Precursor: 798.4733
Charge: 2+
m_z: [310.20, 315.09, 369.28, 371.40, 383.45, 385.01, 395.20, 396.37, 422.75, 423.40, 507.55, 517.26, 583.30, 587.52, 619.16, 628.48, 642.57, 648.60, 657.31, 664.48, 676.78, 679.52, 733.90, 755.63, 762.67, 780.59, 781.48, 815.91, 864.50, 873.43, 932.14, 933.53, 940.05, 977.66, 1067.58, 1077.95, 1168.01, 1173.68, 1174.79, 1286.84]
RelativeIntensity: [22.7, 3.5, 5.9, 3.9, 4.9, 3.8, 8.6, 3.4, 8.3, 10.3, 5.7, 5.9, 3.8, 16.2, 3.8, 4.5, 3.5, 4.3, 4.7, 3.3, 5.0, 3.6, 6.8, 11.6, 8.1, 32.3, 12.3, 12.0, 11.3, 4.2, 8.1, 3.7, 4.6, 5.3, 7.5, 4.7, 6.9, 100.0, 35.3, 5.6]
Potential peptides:
#1 (+26.02)-ILGIPVIVTEQYPK (prob. 40%)
Neutral mass: 1594.932 Da
Peak labels:
  310.20 b3
  395.20 a4
  423.40 b4
  517.26 y4-H2O
  587.52 y10 2+
  664.48 y5
  864.50 y7
  977.66 y8
  1173.68 y10
  1174.79 y10 isotope
  1286.84 y11

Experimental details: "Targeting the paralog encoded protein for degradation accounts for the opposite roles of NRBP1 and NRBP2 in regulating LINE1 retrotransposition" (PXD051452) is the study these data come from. Organism(s): Homo sapiens. Sample conditions: strain: MCF-7; material: cells; extract: immunoprecipitate, in-gel trypsin digest. Proteins were cut into peptides with trypsin. MS2 resolution: low (0.5 m/z tolerance).